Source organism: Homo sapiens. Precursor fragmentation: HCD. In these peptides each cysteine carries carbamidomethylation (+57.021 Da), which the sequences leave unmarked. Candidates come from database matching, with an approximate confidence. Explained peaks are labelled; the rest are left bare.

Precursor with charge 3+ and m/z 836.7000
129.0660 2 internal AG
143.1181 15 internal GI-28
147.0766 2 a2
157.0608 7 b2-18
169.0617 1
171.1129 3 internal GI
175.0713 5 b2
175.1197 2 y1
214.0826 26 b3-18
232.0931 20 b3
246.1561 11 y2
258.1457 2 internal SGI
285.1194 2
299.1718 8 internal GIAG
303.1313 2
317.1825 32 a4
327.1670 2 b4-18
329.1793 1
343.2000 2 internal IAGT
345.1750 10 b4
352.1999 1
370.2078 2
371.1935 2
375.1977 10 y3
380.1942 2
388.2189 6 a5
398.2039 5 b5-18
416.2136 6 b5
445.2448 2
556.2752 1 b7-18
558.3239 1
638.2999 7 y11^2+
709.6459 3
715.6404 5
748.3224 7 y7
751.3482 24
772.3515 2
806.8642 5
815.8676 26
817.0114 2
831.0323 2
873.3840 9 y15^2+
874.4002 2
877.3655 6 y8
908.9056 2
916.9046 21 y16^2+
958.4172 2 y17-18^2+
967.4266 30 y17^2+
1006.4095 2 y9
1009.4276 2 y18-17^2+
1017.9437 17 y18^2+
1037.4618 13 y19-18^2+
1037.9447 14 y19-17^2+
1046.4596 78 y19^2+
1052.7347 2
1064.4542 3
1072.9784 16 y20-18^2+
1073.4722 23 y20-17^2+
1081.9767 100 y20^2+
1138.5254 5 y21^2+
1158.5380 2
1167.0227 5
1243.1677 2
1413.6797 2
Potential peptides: {"SSGIAGTTSDEPERIEESGNDEAR picked at isotope +1": "fairly high, 90%"}
PTMs: none; Monoisotopic mass: 2506.1055 Da; Matched intensity: 84%; From protein: SWI/SNF complex subunit SMARCC2 (SMARCC2, Q8TAQ2); Residues: 737-760; Organism: Homo sapiens; Measured neutral mass: 2507.078 Da (M+1 peak); Stretches of unproven order: D10-E13, R14-I15, S18-D21